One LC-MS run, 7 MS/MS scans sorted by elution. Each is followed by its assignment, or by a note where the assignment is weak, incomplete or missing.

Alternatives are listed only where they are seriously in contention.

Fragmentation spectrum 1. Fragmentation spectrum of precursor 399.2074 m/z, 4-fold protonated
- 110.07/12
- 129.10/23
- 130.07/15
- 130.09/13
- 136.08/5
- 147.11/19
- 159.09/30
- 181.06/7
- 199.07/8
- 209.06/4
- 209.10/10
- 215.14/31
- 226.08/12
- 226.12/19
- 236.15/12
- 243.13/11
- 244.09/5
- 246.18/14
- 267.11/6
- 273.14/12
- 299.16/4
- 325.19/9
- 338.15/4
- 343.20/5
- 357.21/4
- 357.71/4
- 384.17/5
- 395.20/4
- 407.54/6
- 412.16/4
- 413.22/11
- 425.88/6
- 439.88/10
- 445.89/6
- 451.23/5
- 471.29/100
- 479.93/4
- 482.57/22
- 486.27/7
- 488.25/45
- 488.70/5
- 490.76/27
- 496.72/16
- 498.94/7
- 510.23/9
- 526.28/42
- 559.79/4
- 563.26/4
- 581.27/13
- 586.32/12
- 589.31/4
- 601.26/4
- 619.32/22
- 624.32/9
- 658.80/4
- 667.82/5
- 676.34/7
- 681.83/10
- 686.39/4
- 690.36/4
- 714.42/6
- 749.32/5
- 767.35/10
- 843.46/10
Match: LQ(+0.98)NWAHEKDPQVK [firm]
Molecular formula: C71H108N20O22; Protein: Vacuolar protein sorting-associated protein 11 homolog (VPS11, Q9H270); Protein positions: 631-643; Order taken from the database: L1-Q2, P10-Q11
Fragment annotation: 471.29 y4, 526.28 y9^2+, 215.14 a2, 159.09 immonium W, 490.76 y8^2+, 129.10 y1-H2O, 619.32 y10^2+, 147.11 y1, 226.12 PQ internal, 246.18 y2, 130.09 y1-NH3, 236.15 y4^2+, 110.07 immonium H, 586.32 y5, 243.13 b2, 843.46 y7, 209.10 AH internal, 325.19 PQV internal, 510.23 HEKD internal, 676.34 y11^2+, 714.42 y6, 267.11 HE internal, 667.82 y11-NH3^2+, 244.09 Q(+0.98)N internal, 451.23 y11^3+, 338.15 AHE internal, 357.21 y3-NH3, 357.71 y6^2+

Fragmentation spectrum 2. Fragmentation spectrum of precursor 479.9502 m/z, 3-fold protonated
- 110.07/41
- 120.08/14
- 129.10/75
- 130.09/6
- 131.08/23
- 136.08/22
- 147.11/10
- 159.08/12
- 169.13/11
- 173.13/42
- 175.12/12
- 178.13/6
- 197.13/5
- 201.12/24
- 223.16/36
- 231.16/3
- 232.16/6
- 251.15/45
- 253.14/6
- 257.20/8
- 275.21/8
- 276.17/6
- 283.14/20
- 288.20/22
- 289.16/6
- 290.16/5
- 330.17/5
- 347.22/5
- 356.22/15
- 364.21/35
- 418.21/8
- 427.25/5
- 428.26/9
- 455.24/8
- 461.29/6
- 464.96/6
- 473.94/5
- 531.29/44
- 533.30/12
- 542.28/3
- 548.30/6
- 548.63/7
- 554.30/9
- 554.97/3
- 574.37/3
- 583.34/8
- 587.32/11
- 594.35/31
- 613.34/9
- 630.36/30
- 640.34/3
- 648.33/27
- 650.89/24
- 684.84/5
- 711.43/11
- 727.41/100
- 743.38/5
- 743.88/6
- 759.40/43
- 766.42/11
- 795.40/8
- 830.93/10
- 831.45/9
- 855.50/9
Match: HLGFKKPVNELR [firm]
Molecular formula: C66H108N20O16; Protein: Transforming growth factor-beta receptor-associated protein 1 (TGFBRAP1, Q8WUH2); Protein positions: 72-83; Order taken from the database: G3-F4, N9-E10
Fragment annotation: 727.41 y6, 251.15 b2, 531.29 y4, 110.07 immonium H, 223.16 a2, 364.21 y6^2+, 594.35 y10^2+, 630.36 y5, 650.89 y11^2+, 288.20 y2, 356.22 b6^2+, 120.08 immonium F, 175.12 y1, 169.13 PV-CO internal, 711.43 b6, 428.26 y7^2+, 613.34 y5-NH3, 855.50 y7, 257.20 KK internal, 455.24 b4, 583.34 b5, 461.29 GFKK internal, 276.17 FK internal, 197.13 PV internal, 290.16 b3-H2O, 473.94 parent-H2O^3+, 347.22 b6-H2O^2+, 427.25 a4

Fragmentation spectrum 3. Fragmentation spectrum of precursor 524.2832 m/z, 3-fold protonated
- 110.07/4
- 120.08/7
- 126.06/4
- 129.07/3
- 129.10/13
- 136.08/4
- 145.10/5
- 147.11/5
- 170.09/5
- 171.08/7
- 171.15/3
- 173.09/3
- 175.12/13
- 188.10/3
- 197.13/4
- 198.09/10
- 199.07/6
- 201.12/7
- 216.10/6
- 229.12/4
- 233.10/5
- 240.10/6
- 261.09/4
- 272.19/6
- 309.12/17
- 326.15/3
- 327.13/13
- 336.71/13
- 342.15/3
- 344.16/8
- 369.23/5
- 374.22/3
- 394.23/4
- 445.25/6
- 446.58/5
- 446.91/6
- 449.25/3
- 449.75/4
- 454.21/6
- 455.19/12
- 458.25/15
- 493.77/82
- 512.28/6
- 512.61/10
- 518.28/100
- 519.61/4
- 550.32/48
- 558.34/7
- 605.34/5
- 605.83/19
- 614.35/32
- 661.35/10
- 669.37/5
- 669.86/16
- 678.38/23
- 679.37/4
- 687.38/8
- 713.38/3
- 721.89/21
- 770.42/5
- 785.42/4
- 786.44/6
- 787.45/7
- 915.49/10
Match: QSQQIAQDELRVR [firm]
Molecular formula: C64H111N23O23; Protein: Vacuolar protein sorting-associated protein 11 homolog (VPS11, Q9H270); Protein positions: 782-794; Order taken from the database: L10-V12
Fragment annotation: 518.28 parent-H2O^3+, 493.77 y8^2+, 550.32 y9^2+, 614.35 y10^2+, 678.38 y11^2+, 721.89 y12^2+, 605.83 y10-NH3^2+, 669.86 y11-NH3^2+, 458.25 y7^2+, 175.12 y1, 327.13 b3-NH3, 336.71 y5^2+, 455.19 b4-NH3, 198.09 b2-H2O, 344.16 b3, 787.45 y6, 272.19 y4^2+, 216.10 b2, 454.21 b4-H2O, 199.07 b2-NH3, 770.42 y6-NH3, 669.37 y11-H2O^2+, 605.34 y10-H2O^2+, 449.75 y7-NH3^2+, 394.23 y6^2+, 713.38 y12-NH3^2+, 326.15 b3-H2O, 449.25 y7-H2O^2+, 188.10 a2

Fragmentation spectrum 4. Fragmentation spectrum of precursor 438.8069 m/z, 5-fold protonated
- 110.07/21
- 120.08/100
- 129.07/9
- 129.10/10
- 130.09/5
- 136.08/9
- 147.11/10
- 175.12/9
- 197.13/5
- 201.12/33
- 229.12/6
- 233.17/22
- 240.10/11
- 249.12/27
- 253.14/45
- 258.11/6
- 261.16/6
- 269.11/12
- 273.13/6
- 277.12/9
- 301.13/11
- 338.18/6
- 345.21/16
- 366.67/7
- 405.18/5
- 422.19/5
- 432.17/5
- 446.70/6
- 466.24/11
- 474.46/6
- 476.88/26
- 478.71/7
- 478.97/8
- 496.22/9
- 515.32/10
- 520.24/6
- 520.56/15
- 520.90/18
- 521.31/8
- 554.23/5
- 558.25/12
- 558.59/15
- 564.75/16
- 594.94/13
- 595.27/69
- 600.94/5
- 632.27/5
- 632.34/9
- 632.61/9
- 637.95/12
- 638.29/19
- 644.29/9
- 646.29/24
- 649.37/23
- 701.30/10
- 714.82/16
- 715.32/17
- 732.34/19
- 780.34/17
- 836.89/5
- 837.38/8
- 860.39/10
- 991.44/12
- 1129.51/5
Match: LFQQ(+0.98)IMHYHMQHEQYR [tentative]; else LFQ(+0.98)QIMHYHMQHEQYR [tentative]; else LFQQIMHYHMQHEQYR as its M+1 isotope [speculative]
Protein: Vacuolar protein sorting-associated protein 11 homolog (VPS11, Q9H270); Protein positions: 688-703
Fragment annotation for the first candidate: 120.08 immonium F, 476.88 y10^3+, 646.29 y9^2+, 233.17 a2, 110.07 immonium H, 732.34 y5, 520.90 y11^3+ 13C, 715.32 y5-NH3, 780.34 y11^2+, 564.75 y8^2+, 714.82 y10^2+, 520.56 y11^3+, 558.59 y12^3+ 13C, 269.11 MH internal, 991.44 y7, 558.25 y12^3+, 301.13 HY internal, 466.24 y3, 860.39 y6, 136.08 immonium Y, 175.12 y1, 496.22 y7^2+, 366.67 y5^2+, 338.18 y2, 261.16 b2, 258.11 QQ(+0.98) internal, 273.13 HY-CO internal, 405.18 FQQ(+0.98) internal, 836.89 y12^2+, 422.19 y6-NH3^2+, 432.17 MHY internal

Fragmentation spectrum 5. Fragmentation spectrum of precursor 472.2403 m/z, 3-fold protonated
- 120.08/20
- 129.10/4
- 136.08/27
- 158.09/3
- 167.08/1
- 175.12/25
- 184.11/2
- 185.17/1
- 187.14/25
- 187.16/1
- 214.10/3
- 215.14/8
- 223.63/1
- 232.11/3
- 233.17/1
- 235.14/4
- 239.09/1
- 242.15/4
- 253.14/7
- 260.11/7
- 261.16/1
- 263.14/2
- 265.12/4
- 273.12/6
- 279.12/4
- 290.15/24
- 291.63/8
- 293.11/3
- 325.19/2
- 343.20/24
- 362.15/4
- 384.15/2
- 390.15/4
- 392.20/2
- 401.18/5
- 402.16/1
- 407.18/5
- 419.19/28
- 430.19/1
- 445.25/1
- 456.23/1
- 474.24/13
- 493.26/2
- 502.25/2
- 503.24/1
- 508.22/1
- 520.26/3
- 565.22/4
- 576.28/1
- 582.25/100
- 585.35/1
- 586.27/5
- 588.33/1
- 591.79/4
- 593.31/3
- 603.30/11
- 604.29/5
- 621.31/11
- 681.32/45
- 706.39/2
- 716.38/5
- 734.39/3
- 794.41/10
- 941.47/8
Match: TIQMFLVYEDR [firm]
Molecular formula: C64H99N15O19S; Protein: Transforming growth factor-beta receptor-associated protein 1 (TGFBRAP1, Q8WUH2); Protein positions: 147-157; Order taken from the database: T1-I2
Fragment annotation: 582.25 y4, 681.32 y5, 419.19 y3, 136.08 immonium Y, 187.14 a2, 175.12 y1, 343.20 b3, 290.15 y2, 120.08 immonium F, 474.24 b4, 621.31 b5, 603.30 b5-H2O, 794.41 y6, 291.63 y4^2+, 215.14 b2, 941.47 y7, 260.11 QM internal, 273.12 y2-NH3, 407.18 QMF internal, 401.18 y3-H2O, 716.38 b6-H2O, 235.14 VY-CO internal, 265.12 YE-CO internal, 242.15 IQ internal, 565.22 y4-NH3, 591.79 y9-H2O^2+, 279.12 MF internal, 520.26 IQMF internal, 158.09 y1-NH3, 734.39 b6, 593.31 a5, 293.11 YE internal, 232.11 QM-CO internal, 263.14 VY internal, 325.19 b3-H2O, 392.20 MFL internal, 706.39 a6, 261.16 FL internal, 456.23 b4-H2O, 402.16 y3-NH3, 233.17 FL-CO internal

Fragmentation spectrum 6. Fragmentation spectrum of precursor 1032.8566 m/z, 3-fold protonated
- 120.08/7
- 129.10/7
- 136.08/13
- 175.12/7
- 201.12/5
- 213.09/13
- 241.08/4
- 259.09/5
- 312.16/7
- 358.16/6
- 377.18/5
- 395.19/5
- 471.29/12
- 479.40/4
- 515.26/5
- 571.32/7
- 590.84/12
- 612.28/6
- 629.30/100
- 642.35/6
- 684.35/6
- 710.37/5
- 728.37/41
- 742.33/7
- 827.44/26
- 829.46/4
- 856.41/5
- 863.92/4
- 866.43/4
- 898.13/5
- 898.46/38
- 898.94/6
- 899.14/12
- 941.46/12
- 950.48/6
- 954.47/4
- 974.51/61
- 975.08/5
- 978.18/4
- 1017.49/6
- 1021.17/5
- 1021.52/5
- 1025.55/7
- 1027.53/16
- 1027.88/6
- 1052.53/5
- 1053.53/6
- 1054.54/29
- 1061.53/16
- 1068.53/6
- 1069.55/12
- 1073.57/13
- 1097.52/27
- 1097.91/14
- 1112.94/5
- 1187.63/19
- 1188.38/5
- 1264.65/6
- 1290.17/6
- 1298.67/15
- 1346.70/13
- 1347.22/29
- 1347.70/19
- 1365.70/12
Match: ASIFHQQELPDVTEEALNVFVVPGQGDR as its M+1 isotope [good]
Molecular formula: C137H211N37O45; Protein: Centrosome-associated protein ALMS1 (ALMS1, Q8TCU4); Protein positions: 1902-1929; Order taken from the database: A1-Q6, Q7-E8, P10-V12, T13-L17, P23-D27
Fragment annotation: 629.30 y6, 974.51 y9, 728.37 y7, 1054.54 b9, 827.44 y8, 1187.63 y11, 1061.53 b19^2+, 1073.57 y10, 213.09 PD internal, 1069.55 y20-NH3^2+, 941.46 b8, 1365.70 b12, 120.08 immonium F, 312.16 PDV internal, 175.12 y1, 684.35 b6, 612.28 y6-NH3, 642.35 y12-NH3^2+, 1052.53 b19-H2O^2+, 259.09 EE internal, 1021.52 y19^2+, 710.37 y7-H2O, 201.12 SI internal, 241.08 EE-H2O internal

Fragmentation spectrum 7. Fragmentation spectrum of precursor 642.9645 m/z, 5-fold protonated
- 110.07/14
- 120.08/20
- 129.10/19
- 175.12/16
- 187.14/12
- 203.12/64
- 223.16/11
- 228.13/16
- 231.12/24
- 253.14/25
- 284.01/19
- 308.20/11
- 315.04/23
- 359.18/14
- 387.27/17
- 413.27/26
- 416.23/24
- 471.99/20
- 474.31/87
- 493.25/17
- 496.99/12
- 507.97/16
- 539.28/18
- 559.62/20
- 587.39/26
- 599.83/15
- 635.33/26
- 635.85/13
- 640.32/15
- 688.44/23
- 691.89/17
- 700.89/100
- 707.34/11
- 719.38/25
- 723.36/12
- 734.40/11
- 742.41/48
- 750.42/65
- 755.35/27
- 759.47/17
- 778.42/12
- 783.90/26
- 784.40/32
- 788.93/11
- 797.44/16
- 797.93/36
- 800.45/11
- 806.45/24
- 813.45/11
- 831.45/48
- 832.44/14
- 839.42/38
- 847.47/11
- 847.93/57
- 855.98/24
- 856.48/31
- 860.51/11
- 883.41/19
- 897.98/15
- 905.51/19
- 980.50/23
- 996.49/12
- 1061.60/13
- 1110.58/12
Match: HIENKNLMPPLLVVQTLAHNSTATLSVIR as its M+1 isotope [good]
Molecular formula: C142H241N41O41S; Protein: Vacuolar protein sorting-associated protein 11 homolog (VPS11, Q9H270); Protein positions: 744-772; Order taken from the database: H1-M8, P10-L12, L17-A18, N20-S21, V27-I28
Fragment annotation: 700.89 b12^2+, 474.31 y4, 750.42 b13^2+, 831.45 b7-H2O, 742.41 y14^2+, 797.93 y15-NH3^2+, 856.48 y16^2+ 13C, 587.39 y5, 635.33 b11-H2O^2+, 855.98 y16^2+, 416.23 b7-H2O^2+, 806.45 y15^2+, 688.44 y6, 980.50 b8, 905.51 y17^2+, 539.28 b9^2+, 691.89 y13^2+, 387.27 y3, 759.47 y7, 175.12 y1, 797.44 y15-H2O^2+, 228.13 NL internal, 599.83 y11^2+, 110.07 immonium H, 832.44 b7-NH3, 359.18 NLM internal, 1061.60 y10, 847.47 y16-NH3^2+, 860.51 y8, 308.20 PPL internal, 223.16 a2

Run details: The biological material was derived from Homo sapiens. Digestion was done with trypsin. Fragmentation used: HCD.